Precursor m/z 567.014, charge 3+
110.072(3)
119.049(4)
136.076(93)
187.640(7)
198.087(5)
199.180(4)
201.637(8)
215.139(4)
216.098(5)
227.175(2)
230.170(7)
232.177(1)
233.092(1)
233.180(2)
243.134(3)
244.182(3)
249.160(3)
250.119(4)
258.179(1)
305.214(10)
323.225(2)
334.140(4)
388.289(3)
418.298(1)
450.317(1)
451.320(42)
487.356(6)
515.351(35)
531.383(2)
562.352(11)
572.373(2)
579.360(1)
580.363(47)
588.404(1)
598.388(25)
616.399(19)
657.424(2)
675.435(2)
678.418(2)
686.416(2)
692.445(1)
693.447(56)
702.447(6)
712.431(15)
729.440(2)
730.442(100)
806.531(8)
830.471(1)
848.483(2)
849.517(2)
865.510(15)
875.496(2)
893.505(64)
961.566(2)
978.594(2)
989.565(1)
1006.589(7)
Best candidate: (+304.21)-PITNYILEK(+304.21) (prob. 0.50); else (+304.21)-PITNYIIEK(+304.21) (prob. 0.50)
I/L variants: identical fragment masses.
Measured neutral mass: 1698.020 Da
Fragment annotation (top candidate): 136.08 (Imm-Y) | 198.09 (int(TN-18)) | 199.18 (int(IL-28)) | 215.14 (int(IT)) | 216.10 (int(TN)) | 227.18 (int(IL)) | 243.13 (int(LE)) | 305.21 (intact tag) | 451.32 (y1) | 487.36 (a2) | 515.35 (b2) | 562.35 (y2-18) | 580.36 (y2) | 588.40 (a3) | 598.39 (b3-18) | 616.40 (b3) | 675.44 (y3-18) | 693.45 (y3) | 702.45 (a4) | 712.43 (b4-18) | 730.44 (b4) | 806.53 (y4) | 865.51 (a5) | 875.50 (b5-18) | 893.51 (b5) | 978.59 (a6) | 989.57 (b6-17) | 1006.59 (b6)

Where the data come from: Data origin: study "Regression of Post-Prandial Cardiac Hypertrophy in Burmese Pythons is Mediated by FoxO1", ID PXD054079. The sample originates from Python bivittatus. Sample details: material: heart ventricle tissue; mixed: pooled feeding timepoints (TMT multiplex). The digestion used trypsin. The spectra were recorded on Q Exactive HF-X. Processing: isotope clusters collapsed and converted to charge 1; other peaks left as measured.